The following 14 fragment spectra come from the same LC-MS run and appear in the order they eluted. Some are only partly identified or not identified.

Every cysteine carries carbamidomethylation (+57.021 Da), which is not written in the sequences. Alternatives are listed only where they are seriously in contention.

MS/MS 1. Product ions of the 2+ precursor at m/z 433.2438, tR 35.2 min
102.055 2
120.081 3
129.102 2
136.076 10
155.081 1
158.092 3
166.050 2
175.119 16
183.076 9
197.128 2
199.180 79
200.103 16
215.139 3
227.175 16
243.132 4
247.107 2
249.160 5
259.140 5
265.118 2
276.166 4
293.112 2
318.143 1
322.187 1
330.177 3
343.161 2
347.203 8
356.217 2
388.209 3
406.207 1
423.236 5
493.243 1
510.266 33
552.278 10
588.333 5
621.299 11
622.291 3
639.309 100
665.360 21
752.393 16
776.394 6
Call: LIEYATR (99%)
PTMs: none; Molecular formula: C39H64N10O12; Protein: Acetyl-coenzyme A carboxylase carboxyl transferase subunit beta, chloroplastic (accD, P12217); Observed mass: 864.473 Da
Peak annotations: 175.119 (y1); 276.166 (y2); 347.203 (y3); 510.266 (y4); 639.309 (y5); 752.393 (y6); 227.175 (b2); 356.217 (b3); 158.092 (y1-NH3); 259.140 (y2-NH3); 330.177 (y3-NH3); 493.243 (y4-NH3); 621.299 (y5-H2O); 199.180 (a2); 215.139 (internal-IE-CO); 243.132 (internal-IE); 265.118 (internal-EY-CO); 293.112 (internal-EY); 102.055 (Imm-E); 136.076 (Imm-Y)

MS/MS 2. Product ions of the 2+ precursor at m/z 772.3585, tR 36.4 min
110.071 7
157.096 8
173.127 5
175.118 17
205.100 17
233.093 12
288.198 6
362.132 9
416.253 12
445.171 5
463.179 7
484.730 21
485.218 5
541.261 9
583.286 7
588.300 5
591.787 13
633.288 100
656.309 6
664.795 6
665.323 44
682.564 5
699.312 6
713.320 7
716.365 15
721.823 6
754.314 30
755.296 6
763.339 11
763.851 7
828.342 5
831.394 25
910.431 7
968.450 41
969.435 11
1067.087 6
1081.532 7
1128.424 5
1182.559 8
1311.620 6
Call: TMETLHDQGDQIR (99%)
PTMs: none; Molecular formula: C62H102N20O24S; Observed mass: 1542.702 Da
Peak annotations: 175.118 (y1); 288.198 (y2); 416.253 (y3); 588.300 (y5); 716.365 (y6); 831.394 (y7); 968.450 (y8); 484.730 (y8 2+); 1081.532 (y9); 541.261 (y9 2+); 1182.559 (y10); 591.787 (y10 2+); 1311.620 (y11); 656.309 (y11 2+); 721.823 (y12 2+); 233.093 (b2); 362.132 (b3); 463.179 (b4); 713.320 (b6); 828.342 (b7); 583.286 (y10-NH3 2+); 445.171 (b4-H2O); 205.100 (a2); 763.339 (p-H2O 2+); 763.851 (p-NH3 2+); 110.071 (Imm-H)

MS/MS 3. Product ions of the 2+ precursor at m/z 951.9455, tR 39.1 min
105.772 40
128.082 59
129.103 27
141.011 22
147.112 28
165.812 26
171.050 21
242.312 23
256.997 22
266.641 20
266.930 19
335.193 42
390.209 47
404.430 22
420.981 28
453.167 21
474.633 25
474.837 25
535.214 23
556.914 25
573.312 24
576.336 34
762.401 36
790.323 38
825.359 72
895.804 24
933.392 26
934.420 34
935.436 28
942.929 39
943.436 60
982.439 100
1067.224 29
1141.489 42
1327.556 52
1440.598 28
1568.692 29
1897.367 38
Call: (pyro)-QRLENSGGSGGDADLQTSK (60%)
Observed mass: 1901.876 Da
Peak annotations: 147.112 (y1); 335.193 (y3); 576.336 (y5); 762.401 (y7); 1141.489 (b12); 1327.556 (b14); 1568.692 (b16); 129.103 (y1-H2O); 942.929 (p-H2O 2+); 943.436 (p-NH3 2+)

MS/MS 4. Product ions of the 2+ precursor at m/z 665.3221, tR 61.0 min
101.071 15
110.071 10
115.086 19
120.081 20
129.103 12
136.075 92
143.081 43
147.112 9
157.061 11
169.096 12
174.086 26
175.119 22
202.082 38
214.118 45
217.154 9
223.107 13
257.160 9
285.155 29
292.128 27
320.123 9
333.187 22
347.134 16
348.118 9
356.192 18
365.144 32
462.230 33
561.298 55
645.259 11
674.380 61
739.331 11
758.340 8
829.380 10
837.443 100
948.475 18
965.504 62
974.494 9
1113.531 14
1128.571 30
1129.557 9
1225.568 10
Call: NSYQYLVESAR (90%)
PTMs: none; Molecular formula: C58H88N16O20; Protein: 2-methoxy-6-polyprenyl-1,4-benzoquinol methylase, mitochondrial (COQ5, A0AAF6BMA2); Observed mass: 1328.630 Da
Peak annotations: 175.119 (y1); 333.187 (y3); 462.230 (y4); 561.298 (y5); 674.380 (y6); 837.443 (y7); 965.504 (y8); 1128.571 (y9); 202.082 (b2); 365.144 (b3); 948.475 (y8-NH3); 347.134 (b3-H2O); 348.118 (b3-NH3); 174.086 (a2); 292.128 (internal-YQ); 101.071 (Imm-Q); 136.075 (Imm-Y)
Probable co-eluting peptide: AAAAAISEHYQVV (2+, m/z 665.34): 143.081 (b2); 214.118 (b3); 217.154 (y2); 285.155 (b4); 356.192 (b5); 974.494 (y8); 1113.531 (b11)

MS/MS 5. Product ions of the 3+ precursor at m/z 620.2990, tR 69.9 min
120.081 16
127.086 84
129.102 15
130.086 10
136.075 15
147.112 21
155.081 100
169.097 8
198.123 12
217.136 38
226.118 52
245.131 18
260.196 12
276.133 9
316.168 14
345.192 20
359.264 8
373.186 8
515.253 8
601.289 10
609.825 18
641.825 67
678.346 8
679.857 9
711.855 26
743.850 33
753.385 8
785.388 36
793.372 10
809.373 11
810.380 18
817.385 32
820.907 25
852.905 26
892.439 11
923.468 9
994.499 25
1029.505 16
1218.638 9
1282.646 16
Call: GPAFGM(ox)PGVHVDGM(ox)DVLK (99%)
PTMs: oxidation on M6 and oxidation on M14; Molecular formula: C81H127N21O25S2; Protein: Pyruvate dehydrogenase E1 component subunit alpha (AXG93_1052s1020, A0A176VU04); Observed mass: 1857.875 Da
Peak annotations: 147.112 (y1); 260.196 (y2); 359.264 (y3); 678.346 (y6); 793.372 (y7); 892.439 (y8); 1029.505 (y9); 515.253 (y9 2+); 1282.646 (y12); 641.825 (y12 2+); 743.850 (y14 2+); 817.385 (y15 2+); 852.905 (y16 2+); 601.289 (y17 3+); 155.081 (b2); 226.118 (b3); 373.186 (b4); 129.102 (y1-H2O); 130.086 (y1-NH3); 1218.638 (y12-CH4SO); 609.825 (y12-CH4SO 2+); 711.855 (y14-CH4SO 2+); 785.388 (y15-CH4SO 2+); 820.907 (y16-CH4SO 2+); 127.086 (a2); 198.123 (a3); 345.192 (a4); 169.097 (internal-PA); 276.133 (internal-AFG); 120.081 (Imm-F)

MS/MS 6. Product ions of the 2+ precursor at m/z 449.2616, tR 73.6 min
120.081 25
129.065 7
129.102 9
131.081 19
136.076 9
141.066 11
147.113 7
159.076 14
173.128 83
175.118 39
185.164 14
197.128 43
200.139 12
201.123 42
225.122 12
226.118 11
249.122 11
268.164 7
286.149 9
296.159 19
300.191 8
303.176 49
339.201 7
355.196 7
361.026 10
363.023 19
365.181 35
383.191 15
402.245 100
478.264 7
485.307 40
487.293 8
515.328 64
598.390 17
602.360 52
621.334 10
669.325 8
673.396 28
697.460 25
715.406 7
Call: (pyro)-QIASLVQR (99%)
PTMs: cyclisation to pyroglutamate on the N-terminus; Molecular formula: C39H68N12O12; Protein: fructose-bisphosphatase (AXG93_2015s1180, A0A176W444); Observed mass: 896.509 Da
Peak annotations: 175.118 (y1); 303.176 (y2); 402.245 (y3); 515.328 (y4); 602.360 (y5); 673.396 (y6); 225.122 (b2); 296.159 (b3); 383.191 (b4); 286.149 (y2-NH3); 365.181 (b4-H2O); 478.264 (b5-H2O); 197.128 (a2); 268.164 (a3); 355.196 (a4); 131.081 (internal-AS-CO); 141.066 (internal-AS-H2O); 159.076 (internal-AS); 173.128 (internal-SL-CO); 201.123 (internal-SL); 300.191 (internal-SLV)

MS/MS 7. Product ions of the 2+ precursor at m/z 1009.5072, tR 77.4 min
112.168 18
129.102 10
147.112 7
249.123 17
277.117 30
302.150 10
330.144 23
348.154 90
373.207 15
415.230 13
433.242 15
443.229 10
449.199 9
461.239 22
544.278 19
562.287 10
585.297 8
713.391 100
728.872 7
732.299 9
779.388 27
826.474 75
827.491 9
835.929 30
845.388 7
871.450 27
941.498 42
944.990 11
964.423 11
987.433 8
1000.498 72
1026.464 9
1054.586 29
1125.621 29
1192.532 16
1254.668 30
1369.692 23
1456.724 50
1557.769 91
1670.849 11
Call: EFAITSDEALDLPSRPEK (99%)
PTMs: none; Molecular formula: C88H140N22O32; Observed mass: 2017.000 Da
Peak annotations: 147.112 (y1); 373.207 (y3); 713.391 (y6); 826.474 (y7); 941.498 (y8); 1054.586 (y9); 1125.621 (y10); 1254.668 (y11); 1369.692 (y12); 1456.724 (y13); 728.872 (y13 2+); 1557.769 (y14); 779.388 (y14 2+); 1670.849 (y15); 835.929 (y15 2+); 871.450 (y16 2+); 944.990 (y17 2+); 277.117 (b2); 348.154 (b3); 461.239 (b4); 562.287 (b5); 964.423 (b9); 1192.532 (b11); 129.102 (y1-H2O); 330.144 (b3-H2O); 443.229 (b4-H2O); 544.278 (b5-H2O); 249.123 (a2); 433.242 (a4); 1000.498 (p-H2O 2+)

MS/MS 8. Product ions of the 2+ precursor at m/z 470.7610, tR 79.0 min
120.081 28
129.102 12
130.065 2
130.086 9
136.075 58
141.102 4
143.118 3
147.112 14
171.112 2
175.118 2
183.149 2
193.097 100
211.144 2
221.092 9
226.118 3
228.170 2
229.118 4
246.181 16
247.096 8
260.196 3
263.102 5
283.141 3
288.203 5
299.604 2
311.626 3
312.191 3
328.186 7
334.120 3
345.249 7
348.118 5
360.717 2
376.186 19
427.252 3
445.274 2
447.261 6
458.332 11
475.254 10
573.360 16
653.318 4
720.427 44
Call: GYFDLVVK (99%)
PTMs: none; Molecular formula: C46H69N9O12; Observed mass: 939.507 Da
Peak annotations: 147.112 (y1); 246.181 (y2); 345.249 (y3); 458.332 (y4); 573.360 (y5); 720.427 (y6); 360.717 (y6 2+); 221.092 (b2); 129.102 (y1-H2O); 130.086 (y1-NH3); 228.170 (y2-H2O); 193.097 (a2); 229.118 (internal-DL); 263.102 (internal-FD); 328.186 (internal-DLV); 376.186 (internal-FDL); 427.252 (internal-DLVV); 475.254 (internal-FDLV); 120.081 (Imm-F); 136.075 (Imm-Y)

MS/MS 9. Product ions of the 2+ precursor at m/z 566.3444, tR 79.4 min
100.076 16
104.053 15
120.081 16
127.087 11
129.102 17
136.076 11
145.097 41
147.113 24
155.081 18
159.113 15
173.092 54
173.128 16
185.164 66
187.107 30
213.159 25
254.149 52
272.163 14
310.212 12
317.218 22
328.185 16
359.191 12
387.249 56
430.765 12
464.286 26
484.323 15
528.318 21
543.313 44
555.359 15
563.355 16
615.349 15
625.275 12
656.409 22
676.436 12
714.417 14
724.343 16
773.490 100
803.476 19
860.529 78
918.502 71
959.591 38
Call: ATVSPLVFAVK (99%)
PTMs: none; Molecular formula: C54H90N12O14; Protein: Uncharacterized protein (Mp_5g00410, A0AAF6BDF8); Observed mass: 1130.674 Da
Peak annotations: 147.113 (y1); 317.218 (y3); 464.286 (y4); 563.355 (y5); 676.436 (y6); 773.490 (y7); 387.249 (y7 2+); 860.529 (y8); 430.765 (y8 2+); 959.591 (y9); 173.092 (b2); 272.163 (b3); 359.191 (b4); 129.102 (y1-H2O); 155.081 (b2-H2O); 254.149 (b3-H2O); 145.097 (a2); 159.113 (internal-VS-CO); 185.164 (internal-LV-CO); 187.107 (internal-VS); 213.159 (internal-LV); 310.212 (internal-PLV); 528.318 (internal-PLVFA); 120.081 (Imm-F)

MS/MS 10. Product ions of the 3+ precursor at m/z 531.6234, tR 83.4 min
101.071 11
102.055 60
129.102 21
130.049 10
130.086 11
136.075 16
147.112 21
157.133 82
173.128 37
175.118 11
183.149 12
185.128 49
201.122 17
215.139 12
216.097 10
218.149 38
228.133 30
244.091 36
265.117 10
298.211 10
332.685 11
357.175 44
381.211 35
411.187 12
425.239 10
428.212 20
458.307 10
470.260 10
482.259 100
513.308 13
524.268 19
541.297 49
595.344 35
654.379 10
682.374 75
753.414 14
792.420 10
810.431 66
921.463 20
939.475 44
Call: ALLNEIEGASITYAK (99%)
PTMs: none; Molecular formula: C71H117N17O24; Observed mass: 1591.848 Da
Peak annotations: 147.112 (y1); 218.149 (y2); 381.211 (y3); 482.259 (y4); 595.344 (y5); 682.374 (y6); 753.414 (y7); 810.431 (y8); 939.475 (y9); 185.128 (b2); 298.211 (b3); 541.297 (b5); 654.379 (b6); 129.102 (y1-H2O); 130.086 (y1-NH3); 201.122 (y2-NH3); 332.685 (y6-H2O 2+); 792.420 (y8-H2O); 921.463 (y9-H2O); 524.268 (b5-NH3); 157.133 (a2); 215.139 (internal-IT); 216.097 (internal-GAS); 228.133 (internal-LN); 244.091 (internal-NE); 265.117 (internal-TY); 357.175 (internal-LNE); 470.260 (internal-LLNE); 102.055 (Imm-E); 136.075 (Imm-Y)

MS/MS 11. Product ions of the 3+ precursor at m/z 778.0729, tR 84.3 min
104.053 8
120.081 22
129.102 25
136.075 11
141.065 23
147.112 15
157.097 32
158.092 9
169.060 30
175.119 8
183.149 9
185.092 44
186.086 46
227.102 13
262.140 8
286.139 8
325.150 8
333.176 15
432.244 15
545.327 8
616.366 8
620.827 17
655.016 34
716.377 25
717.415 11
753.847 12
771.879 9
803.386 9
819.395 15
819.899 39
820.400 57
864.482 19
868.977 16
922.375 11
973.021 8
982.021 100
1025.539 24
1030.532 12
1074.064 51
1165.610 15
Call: ANPSPETAASLKDSVFTAIVADK (99%)
PTMs: none; Molecular formula: C102H166N26O36; Protein: 26S proteasome regulatory subunit RPN7 (AXG93_2018s1130, A0A176WFP0); Observed mass: 2331.197 Da
Peak annotations: 147.112 (y1); 262.140 (y2); 333.176 (y3); 432.244 (y4); 545.327 (y5); 616.366 (y6); 717.415 (y7); 864.482 (y8); 1165.610 (y11); 868.977 (y17 2+); 982.021 (y19 2+); 1025.539 (y20 2+); 1074.064 (y21 2+); 716.377 (y21 3+); 186.086 (b2); 129.102 (y1-H2O); 973.021 (y19-H2O 2+); 169.060 (b2-NH3); 158.092 (a2); 157.097 (internal-PS-CO); 185.092 (internal-PS); 227.102 (internal-PE); 286.139 (internal-VAD); 120.081 (Imm-F)

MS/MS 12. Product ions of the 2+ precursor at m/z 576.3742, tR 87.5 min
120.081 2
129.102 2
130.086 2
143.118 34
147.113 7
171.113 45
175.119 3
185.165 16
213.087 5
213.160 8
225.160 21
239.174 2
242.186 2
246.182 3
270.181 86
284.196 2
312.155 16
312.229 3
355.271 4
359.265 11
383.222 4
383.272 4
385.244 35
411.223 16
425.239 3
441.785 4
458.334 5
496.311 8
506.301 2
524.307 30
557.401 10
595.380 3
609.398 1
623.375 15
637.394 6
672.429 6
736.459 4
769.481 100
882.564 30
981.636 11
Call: GLVLPDVVLVK (99%)
PTMs: none; Molecular formula: C55H98N12O14; Protein: 60S ribosomal export protein NMD3 (Mp_7g19550, A0AAF6C1H1); Observed mass: 1150.734 Da
Peak annotations: 147.113 (y1); 246.182 (y2); 359.265 (y3); 458.334 (y4); 557.401 (y5); 672.429 (y6); 769.481 (y7); 385.244 (y7 2+); 882.564 (y8); 441.785 (y8 2+); 981.636 (y9); 171.113 (b2); 270.181 (b3); 129.102 (y1-H2O); 130.086 (y1-NH3); 143.118 (a2); 242.186 (a3); 185.165 (internal-LV-CO); 213.087 (internal-PD); 213.160 (internal-LV); 312.155 (internal-PDV); 312.229 (internal-VVL); 411.223 (internal-PDVV); 425.239 (internal-VLPD); 524.307 (internal-PDVVL); 623.375 (internal-PDVVLV)

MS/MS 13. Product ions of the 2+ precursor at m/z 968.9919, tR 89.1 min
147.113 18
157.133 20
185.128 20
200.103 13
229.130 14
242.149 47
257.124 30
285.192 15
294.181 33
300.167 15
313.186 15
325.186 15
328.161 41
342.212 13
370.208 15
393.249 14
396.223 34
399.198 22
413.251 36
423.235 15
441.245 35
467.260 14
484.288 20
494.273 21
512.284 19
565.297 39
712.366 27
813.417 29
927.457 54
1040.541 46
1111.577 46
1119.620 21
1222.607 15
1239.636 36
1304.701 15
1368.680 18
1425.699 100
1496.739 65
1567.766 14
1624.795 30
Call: ALGAGAAGEQALNTFGDVFK (99%)
PTMs: none; Molecular formula: C86H133N23O28; Protein: Chalcone-flavonone isomerase family protein (AXG93_815s1250, A0A176W1H7); Observed mass: 1935.969 Da
Peak annotations: 147.113 (y1); 294.181 (y2); 393.249 (y3); 565.297 (y5); 712.366 (y6); 813.417 (y7); 927.457 (y8); 1040.541 (y9); 1111.577 (y10); 1239.636 (y11); 1368.680 (y12); 1425.699 (y13); 1496.739 (y14); 1567.766 (y15); 1624.795 (y16); 185.128 (b2); 242.149 (b3); 313.186 (b4); 370.208 (b5); 441.245 (b6); 512.284 (b7); 1222.607 (y11-NH3); 423.235 (b6-H2O); 494.273 (b7-H2O); 157.133 (a2); 285.192 (a4); 342.212 (a5); 413.251 (a6); 484.288 (a7); 200.103 (internal-QA); 257.124 (internal-GAGA)

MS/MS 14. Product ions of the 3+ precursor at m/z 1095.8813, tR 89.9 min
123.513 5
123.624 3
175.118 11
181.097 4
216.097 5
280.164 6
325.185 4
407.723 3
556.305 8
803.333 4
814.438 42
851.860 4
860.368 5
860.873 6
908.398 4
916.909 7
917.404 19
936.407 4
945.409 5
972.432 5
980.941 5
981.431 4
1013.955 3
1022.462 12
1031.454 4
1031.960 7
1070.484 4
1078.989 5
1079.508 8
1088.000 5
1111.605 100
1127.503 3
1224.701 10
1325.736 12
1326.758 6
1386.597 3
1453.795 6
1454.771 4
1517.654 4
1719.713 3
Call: TNTGGSENRPPFQMSDLGATLPTVPGLSAVDR (90%)
PTMs: none; Molecular formula: C139H225N41O49S; Observed mass: 3284.622 Da
Peak annotations: 175.118 (y1); 814.438 (y8); 407.723 (y8 2+); 1111.605 (y11); 556.305 (y11 2+); 1224.701 (y12); 1325.736 (y13); 1453.795 (y15); 216.097 (b2); 917.404 (b9); 1719.713 (b16); 860.368 (b16 2+); 916.909 (b17 2+); 980.941 (b19 2+); 1031.454 (b20 2+); 1088.000 (b21 2+); 851.860 (b16-NH3 2+); 908.398 (b17-NH3 2+); 936.407 (b18-H2O 2+); 972.432 (b19-NH3 2+); 1022.462 (b20-H2O 2+); 1078.989 (b21-H2O 2+); 860.873 (b16 2+ 13C); 1031.960 (b20 2+ 13C)

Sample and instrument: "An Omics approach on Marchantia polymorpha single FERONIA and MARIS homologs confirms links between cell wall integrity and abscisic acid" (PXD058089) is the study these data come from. Taxonomy: Marchantia polymorpha. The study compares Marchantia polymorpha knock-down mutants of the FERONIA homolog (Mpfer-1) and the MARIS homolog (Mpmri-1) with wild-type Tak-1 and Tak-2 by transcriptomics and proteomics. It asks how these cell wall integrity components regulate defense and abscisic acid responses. Cleaved with trypsin. Data were collected with HCD fragmentation on Q Exactive Plus.